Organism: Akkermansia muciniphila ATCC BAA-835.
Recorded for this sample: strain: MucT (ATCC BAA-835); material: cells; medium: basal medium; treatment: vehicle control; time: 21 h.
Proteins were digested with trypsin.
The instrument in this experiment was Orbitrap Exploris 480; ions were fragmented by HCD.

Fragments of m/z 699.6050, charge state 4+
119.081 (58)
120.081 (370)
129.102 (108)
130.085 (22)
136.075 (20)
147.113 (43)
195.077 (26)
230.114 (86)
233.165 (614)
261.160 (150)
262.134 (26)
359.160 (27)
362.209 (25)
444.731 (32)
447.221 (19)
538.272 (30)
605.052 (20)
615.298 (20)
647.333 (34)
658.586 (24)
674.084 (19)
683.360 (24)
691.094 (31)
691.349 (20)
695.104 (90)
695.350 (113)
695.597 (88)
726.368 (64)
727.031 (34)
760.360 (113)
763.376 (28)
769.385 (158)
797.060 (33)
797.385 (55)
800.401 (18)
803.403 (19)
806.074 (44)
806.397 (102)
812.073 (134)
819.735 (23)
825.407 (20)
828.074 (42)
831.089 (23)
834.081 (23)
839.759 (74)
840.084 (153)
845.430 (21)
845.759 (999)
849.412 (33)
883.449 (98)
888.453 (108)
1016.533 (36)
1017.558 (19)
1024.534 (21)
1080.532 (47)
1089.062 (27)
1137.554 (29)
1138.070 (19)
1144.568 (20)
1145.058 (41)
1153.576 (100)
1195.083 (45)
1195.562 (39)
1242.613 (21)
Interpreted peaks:
F immonium	120.081
y1-H2O	129.102
y1-NH3	130.085
Y immonium	136.075
y1	147.113
int. TQ	230.114
a2	233.165
b2	261.160
int. TQE	359.160
b3	362.209
y8++	444.731
y4	447.221
y11++	647.333
y17+++	683.360
prec-H2O++++	695.104
prec-NH3++++	695.350
prec-NH3++++ iso1	695.597
y18+++	726.368
y7	760.360
y19+++	769.385
y20+++	812.073
y14++	825.407
b21+++	845.430
y21+++	845.759
y22+++	883.449
y8	888.453
y17++	1024.534
y18-NH3++	1080.532
y18++	1089.062
y19-H2O++	1144.568
y19-NH3++	1145.058
y19++	1153.576
Peptide: FITQEEIERINENYKKGQQNADK
Assignment confidence: 99%
Modifications: none | Molecular formula: C120H191N35O42 | Theoretical neutral mass: 2794.3886 Da | Precursor mass error: +0.8 ppm | Share of listed intensity explained: 76% | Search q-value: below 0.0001 | Protein match: beta-N-acetylhexosaminidase (Amuc_1032, B2UQX3) | Protein positions: 496-518 | Taxon: Akkermansia muciniphila